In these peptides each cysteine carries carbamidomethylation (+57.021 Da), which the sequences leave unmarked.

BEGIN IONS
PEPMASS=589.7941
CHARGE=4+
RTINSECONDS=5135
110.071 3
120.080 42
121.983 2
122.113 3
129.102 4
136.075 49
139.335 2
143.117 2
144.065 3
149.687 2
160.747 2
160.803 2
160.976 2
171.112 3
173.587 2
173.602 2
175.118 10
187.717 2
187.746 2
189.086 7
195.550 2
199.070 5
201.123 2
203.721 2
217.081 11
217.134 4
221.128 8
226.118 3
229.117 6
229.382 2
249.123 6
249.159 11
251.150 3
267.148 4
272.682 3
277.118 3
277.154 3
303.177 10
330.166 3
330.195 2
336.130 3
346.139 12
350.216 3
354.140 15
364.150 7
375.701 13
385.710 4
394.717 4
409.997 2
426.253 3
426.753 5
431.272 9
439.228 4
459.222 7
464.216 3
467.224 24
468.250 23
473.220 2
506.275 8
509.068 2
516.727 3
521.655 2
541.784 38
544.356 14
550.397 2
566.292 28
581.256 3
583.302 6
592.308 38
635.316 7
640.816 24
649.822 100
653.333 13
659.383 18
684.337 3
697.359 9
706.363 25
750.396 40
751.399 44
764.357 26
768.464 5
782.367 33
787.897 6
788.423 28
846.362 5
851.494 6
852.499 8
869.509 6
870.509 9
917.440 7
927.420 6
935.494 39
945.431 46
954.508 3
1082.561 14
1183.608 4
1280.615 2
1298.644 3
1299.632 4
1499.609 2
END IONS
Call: SEHIVSEYIDTFFEDLKQR
P(correct): 99%
PTMs: none; Calculated monoisotopic mass: 2355.1383 Da; Share of listed intensity explained: 76%; Bond coverage: 16 of 18; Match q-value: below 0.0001; From protein: Triple functional domain protein (TRIO, O75962); Protein's organism: Homo sapiens; Precursor neutral mass: 2355.147 Da
Peaks accounted for:
110.071: immonium H
120.080: immonium F
136.075: immonium Y
175.118: y1
189.086: a2
199.070: b2-H2O
201.123: internal-ID-CO
217.081: b2
221.128: internal-TF-CO
229.117: internal-ID
249.123: internal-TF
249.159: internal-YI-CO
251.150: internal-HI
272.682: y4(2+)
277.118: internal-FE
277.154: internal-YI
303.177: y2
330.166: internal-IDT
330.195: y5(2+)
336.130: b3-H2O
346.139: internal-DTF-H2O
350.216: internal-HIV
354.140: b3
364.150: internal-DTF
385.710: y6-H2O(2+)
394.717: y6(2+)
431.272: y3
439.228: a4
464.216: b8-H2O(2+)
467.224: b4
468.250: y7(2+)
473.220: b8(2+)
541.784: y8(2+)
544.356: y4
566.292: b5
583.302: y9-H2O(2+)
592.308: y9(2+)
635.316: b6-H2O
640.816: y10-H2O(2+)
649.822: y10(2+)
659.383: y5
697.359: y11-H2O(2+)
706.363: y11(2+)
764.357: b7-H2O
782.367: b7
787.897: y12(2+)
788.423: y6
917.440: a8
927.420: b8-H2O
935.494: y7
945.431: b8
1082.561: y8
1183.608: y9
1280.615: y10-H2O
1298.644: y10

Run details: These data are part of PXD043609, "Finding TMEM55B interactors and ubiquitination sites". The sample is from Homo sapiens. The study asks how the lysosomal protein TMEM55B coordinates cellular responses to oxidative stress. GFP-tagged TMEM55B (wild type or the PPXY-motif mutant P66A) was immunoprecipitated from U2OS cells treated with or without sodium arsenite, and the interactors and ubiquitination sites of TMEM55B were identified by mass spectrometry. Recorded for this sample: strain: U2OS; material: cells; genotype: overexpression of TMEM55B-GFP; extract: GFP immunoprecipitation, gel bands. Enzymatic digestion was performed using trypsin. How were the spectra acquired? On Orbitrap Fusion Lumos, using HCD.